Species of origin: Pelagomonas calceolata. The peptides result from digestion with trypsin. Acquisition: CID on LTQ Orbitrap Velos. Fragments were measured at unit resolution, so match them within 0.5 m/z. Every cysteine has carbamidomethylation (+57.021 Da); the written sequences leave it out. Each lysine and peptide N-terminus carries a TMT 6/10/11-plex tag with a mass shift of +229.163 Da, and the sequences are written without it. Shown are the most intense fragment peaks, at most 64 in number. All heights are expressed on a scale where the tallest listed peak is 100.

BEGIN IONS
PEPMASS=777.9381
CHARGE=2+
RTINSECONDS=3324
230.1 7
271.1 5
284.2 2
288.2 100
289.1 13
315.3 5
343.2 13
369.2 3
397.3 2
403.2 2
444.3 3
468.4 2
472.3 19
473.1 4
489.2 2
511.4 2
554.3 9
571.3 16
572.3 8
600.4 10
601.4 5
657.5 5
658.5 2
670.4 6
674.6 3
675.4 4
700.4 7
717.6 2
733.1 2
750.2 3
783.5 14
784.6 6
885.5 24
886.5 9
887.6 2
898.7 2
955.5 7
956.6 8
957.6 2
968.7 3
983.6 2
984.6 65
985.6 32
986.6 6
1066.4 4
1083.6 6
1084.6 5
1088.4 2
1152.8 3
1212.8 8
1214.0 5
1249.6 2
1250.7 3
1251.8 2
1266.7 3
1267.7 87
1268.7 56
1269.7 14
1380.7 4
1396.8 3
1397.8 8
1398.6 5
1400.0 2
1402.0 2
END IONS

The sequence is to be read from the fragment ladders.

The precursor m/z of 777.9381 at charge 2+ translates to a neutral mass of 1553.862 Da.

y ladder, read from the C-terminal end, beginning with water plus a proton (19.018):
y2 288.2: +269.2 = a gap that fits L/I + R (order open)
y3 403.2: +115.0 = D
y5 571.3: +168.1 = a gap that fits A + P (order open)
y6 670.4: +99.1 = V
y7 783.5: +113.1 = L/I
y9 955.5: +172.0 = a gap that fits A + T, or D + G (order open)
y10 1083.6: +128.1 = Q
MH+ exceeds the last y ion by 471.3, corresponding to a gap that fits E + L/I, or N + Q, after taking off the terminal +229.16 (order open)

Series: b; read from: N-terminus; start: a proton (1.007):
b1 343.2: +342.2 = L/I with the terminal +229.16
b2 472.3: +129.1 = E
b3 600.4: +128.1 = Q
b4 657.5: +57.1 = G
b6 885.5: +228.0 = a gap that fits D + L/I, or E + V, or M + P, or N + N (order open)
b7 984.6: +99.1 = V
b(n) 1267.7: +283.1 = a gap that fits P + W (order open)
b(n) 1380.7: +113.0 = L/I
Whole peptide (MH+, less water) minus the last b ion: 156.2 = R

The complement of y 783.5 lies 114.9 from b 657.5: D

What the steps support is LEQGDLV<168.1>DLR; they leave the rest open. L = Leu or Ile.

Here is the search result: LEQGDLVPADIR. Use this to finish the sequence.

168.1 Da is PA, whose residues add up to 168.090.
Its calculated mass is 1553.862 Da, and the precursor gives 1553.862.

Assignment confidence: 0.99
Ion assignments: 288.2 -> y2, 315.3 -> a1, 343.2 -> b1, 403.2 -> y3, 444.3 -> a2, 472.3 -> b2, 473.1 -> b2 isotope, 554.3 -> y5-NH3, 571.3 -> y5, 600.4 -> b3, 601.4 -> b3 isotope, 657.5 -> b4, 658.5 -> b4 isotope, 670.4 -> y6, 783.5 -> y7, 784.6 -> y7 isotope, 885.5 -> b6, 886.5 -> b6 isotope, 955.5 -> y9, 956.6 -> a7, 984.6 -> b7, 985.6 -> b7 isotope, 1083.6 -> y10, 1084.6 -> y10 isotope, 1249.6 -> b10-H2O, 1250.7 -> b10-NH3, 1251.8 -> b10-NH3 isotope, 1267.7 -> b10, 1268.7 -> b10 isotope, 1380.7 -> b11